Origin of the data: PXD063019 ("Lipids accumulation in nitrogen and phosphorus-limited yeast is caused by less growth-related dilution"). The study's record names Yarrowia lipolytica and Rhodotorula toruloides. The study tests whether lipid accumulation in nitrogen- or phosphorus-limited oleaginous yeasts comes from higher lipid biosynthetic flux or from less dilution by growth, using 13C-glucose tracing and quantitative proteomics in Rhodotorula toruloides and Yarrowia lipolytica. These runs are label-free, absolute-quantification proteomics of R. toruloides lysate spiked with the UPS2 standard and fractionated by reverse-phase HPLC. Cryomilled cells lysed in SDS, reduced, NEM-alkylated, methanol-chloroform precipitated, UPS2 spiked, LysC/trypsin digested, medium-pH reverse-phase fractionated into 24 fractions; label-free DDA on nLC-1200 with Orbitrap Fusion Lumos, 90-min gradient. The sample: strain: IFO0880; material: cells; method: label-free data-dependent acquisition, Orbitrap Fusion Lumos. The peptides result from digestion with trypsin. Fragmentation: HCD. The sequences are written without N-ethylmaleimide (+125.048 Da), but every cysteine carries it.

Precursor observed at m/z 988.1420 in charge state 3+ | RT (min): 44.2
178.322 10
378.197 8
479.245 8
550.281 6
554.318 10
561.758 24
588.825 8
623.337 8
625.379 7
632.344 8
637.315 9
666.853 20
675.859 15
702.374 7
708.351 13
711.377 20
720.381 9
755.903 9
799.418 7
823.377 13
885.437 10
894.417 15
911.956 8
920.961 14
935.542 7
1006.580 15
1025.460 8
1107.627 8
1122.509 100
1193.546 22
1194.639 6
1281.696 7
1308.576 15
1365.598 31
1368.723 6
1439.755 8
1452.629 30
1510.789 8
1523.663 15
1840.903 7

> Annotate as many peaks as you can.
y4 (378.20); y5 +T (479.25); y6 +A (550.28); y7 +S (637.32); y8 +A (708.35); y9 +D (823.38); y10 +A (894.42); y11 +M (1025.46); y12 +P (1122.51); y12^2+ (561.76); y13 +A (1193.55); y14 +D (1308.58); y15 +G (1365.60); y16 +S (1452.63); y17 +A (1523.66); b7 (625.38); b11 (935.54); b12 +A (1006.58); b13 +T (1107.63); b13^2+ (554.32); b15 +SS (1281.70); b16 +S (1368.72); b17 +A (1439.76); b17^2+ (720.38); b18 +A (1510.79); b18^2+ (755.90); b19^2+ +S (799.42); b21^2+ +GD (885.44); b22 +A (1840.90); b22^2+ (920.96); b14-H2O^2+ (588.83); b15-H2O^2+ (632.34); b16-H2O^2+ (675.86); b17-H2O^2+ (711.38); b22-H2O^2+ (911.96)

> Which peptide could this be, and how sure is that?
1) LGLGAGRPAAAATSSSAASGDAPMADASATGSSK (0.99)

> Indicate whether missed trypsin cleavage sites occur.
No missed cleavages.

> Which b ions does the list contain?
b7, b11, b12, b13, b15, b16, b17, b18, b19, b21 and b22.

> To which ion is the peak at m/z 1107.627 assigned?
At m/z 1107.627: b13, corresponding to the first 13 residues (LGLGAGRPAAAAT), charge 1+.

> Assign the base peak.
Assignment for m/z 1122.509: y12, i.e. the last 12 residues (PMADASATGSSK), charge 1+.